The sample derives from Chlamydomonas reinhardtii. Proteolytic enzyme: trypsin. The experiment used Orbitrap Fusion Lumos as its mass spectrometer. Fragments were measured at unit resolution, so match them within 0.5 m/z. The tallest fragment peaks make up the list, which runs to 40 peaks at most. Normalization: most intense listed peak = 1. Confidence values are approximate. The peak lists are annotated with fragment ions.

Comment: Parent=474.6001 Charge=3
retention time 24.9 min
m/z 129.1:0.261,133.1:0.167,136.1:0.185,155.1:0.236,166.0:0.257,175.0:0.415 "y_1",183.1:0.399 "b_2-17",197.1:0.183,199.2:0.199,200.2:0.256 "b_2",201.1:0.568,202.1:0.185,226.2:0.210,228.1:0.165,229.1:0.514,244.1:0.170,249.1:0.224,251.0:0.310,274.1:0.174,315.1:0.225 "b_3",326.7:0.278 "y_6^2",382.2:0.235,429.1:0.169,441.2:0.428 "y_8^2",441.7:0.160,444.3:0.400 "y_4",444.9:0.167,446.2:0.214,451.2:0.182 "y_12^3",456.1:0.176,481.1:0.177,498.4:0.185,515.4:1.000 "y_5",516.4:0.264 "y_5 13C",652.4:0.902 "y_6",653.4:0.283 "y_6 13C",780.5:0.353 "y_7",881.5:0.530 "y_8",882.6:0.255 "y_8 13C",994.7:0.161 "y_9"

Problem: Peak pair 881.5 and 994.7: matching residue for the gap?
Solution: Delta = 113.2; match: leucine or isoleucine (L/I) (residue mass 113.1).

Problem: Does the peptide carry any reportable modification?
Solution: None to report.

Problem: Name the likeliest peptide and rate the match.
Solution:
1. AQDLLTQHAGVLR - firm

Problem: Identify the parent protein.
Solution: Heterogeneous nuclear ribonucleoprotein Q acidic domain-containing protein (CHLRE_10g437450v5, A0A2K3DAA3), residues 390 to 402.

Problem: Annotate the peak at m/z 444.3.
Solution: It is y_4 at m/z 444.3: the last 4 residues (GVLR), charge 1+.